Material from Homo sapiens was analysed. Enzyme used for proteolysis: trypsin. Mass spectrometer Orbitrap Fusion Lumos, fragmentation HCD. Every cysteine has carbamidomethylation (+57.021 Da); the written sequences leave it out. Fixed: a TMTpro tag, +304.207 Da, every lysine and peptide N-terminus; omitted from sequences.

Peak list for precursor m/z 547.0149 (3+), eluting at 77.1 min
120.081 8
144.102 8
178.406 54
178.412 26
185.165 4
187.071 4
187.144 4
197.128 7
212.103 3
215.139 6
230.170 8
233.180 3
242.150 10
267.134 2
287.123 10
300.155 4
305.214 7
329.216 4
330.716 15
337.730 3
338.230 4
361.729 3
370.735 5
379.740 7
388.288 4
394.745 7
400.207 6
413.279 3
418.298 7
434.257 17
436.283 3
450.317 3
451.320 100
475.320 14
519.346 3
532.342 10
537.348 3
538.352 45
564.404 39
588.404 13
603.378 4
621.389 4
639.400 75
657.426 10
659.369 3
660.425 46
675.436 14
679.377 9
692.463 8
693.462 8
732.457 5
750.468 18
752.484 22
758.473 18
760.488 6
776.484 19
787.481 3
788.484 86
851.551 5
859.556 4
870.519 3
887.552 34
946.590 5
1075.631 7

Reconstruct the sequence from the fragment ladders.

Precursor m/z = 547.0149, charge = 3+, neutral mass = 1638.023 Da.

Here is the y series, read from the C-terminus and starting from water plus a proton (19.018):
y1 451.320: +432.302 = K(+304.21)
y2 538.352: +87.032 = S
y3 639.400: +101.048 = T
y4 752.484: +113.084 = L/I
y5 851.551: +99.067 = V
Remaining mass between the last y ion and MH+: 787.48 = a gap that this step does not resolve

Stepping through the b ions from the N-terminus, beginning from a proton (1.007):
b1 434.257: +433.250 = E with the terminal +304.21
b3 660.425: +226.168 = a gap consistent with L/I + L/I
b4 788.484: +128.059 = Q
b5 887.552: +99.068 = V

The steps fix E[gap 226.168]QVLTSK, where a mass stands for residues that they leave open. Leu and Ile weigh the same, so both are written L.

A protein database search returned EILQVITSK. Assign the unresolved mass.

226.168 = IL (calculated 226.168)
Whole peptide: calculated 1638.021 Da, measured 1638.023.

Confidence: 0.99
Fragment assignments:
187.14 → internal IT-CO
197.13 → internal IT-H2O
215.14 → internal IT
242.15 → internal LQ
305.21 → whole tag
434.26 → b1
451.32 → y1
519.35 → a2
538.35 → y2
621.39 → y3-H2O
639.40 → y3
660.43 → b3
752.48 → y4
760.49 → a4
788.48 → b4
851.55 → y5
859.56 → a5
870.52 → b5-NH3
887.55 → b5
Probably mixed in: LGLSTLGELK (3+, m/z 547.01): b2 475.32, y2 564.40, b3 588.40, b4 675.44, y4 750.47, b5 776.48, b7 946.59, b8 1075.63